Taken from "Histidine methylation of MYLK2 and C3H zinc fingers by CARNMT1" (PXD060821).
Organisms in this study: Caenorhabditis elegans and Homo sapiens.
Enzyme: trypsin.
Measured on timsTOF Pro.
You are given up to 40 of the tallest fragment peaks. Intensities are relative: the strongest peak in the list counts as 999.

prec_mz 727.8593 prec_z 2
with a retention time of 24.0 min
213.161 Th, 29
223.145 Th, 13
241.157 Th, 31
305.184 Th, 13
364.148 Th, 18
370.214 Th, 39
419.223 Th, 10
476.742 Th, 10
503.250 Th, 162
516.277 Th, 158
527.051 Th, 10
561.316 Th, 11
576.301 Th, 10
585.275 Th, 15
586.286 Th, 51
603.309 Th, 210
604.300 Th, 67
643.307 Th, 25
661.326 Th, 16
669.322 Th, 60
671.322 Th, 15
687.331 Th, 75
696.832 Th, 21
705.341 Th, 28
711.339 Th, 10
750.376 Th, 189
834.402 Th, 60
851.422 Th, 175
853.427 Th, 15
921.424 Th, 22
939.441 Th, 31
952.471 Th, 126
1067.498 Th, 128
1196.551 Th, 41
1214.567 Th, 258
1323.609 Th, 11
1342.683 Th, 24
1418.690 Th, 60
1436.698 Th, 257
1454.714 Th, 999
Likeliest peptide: [Delta:H(2)C(2)]-LTFDTTFSPNTGK (55%)
Fragment ions: [(213.161, "a2"), (223.145, "b2-H2O"), (241.157, "b2"), (305.184, "y3"), (364.148, "internal-TFD"), (370.214, "b3-H2O"), (419.223, "y4"), (476.742, "y9²⁺"), (503.250, "b4"), (516.277, "y5"), (576.301, "a5"), (586.286, "b5-H2O"), (603.309, "y6"), (604.300, "b5"), (687.331, "b6-H2O"), (705.341, "b6"), (750.376, "y7"), (834.402, "b7-H2O"), (851.422, "y8"), (921.424, "b8-H2O"), (939.441, "b8"), (952.471, "y9"), (1067.498, "y10"), (1196.551, "y11-H2O"), (1214.567, "y11"), (1454.714, "p")]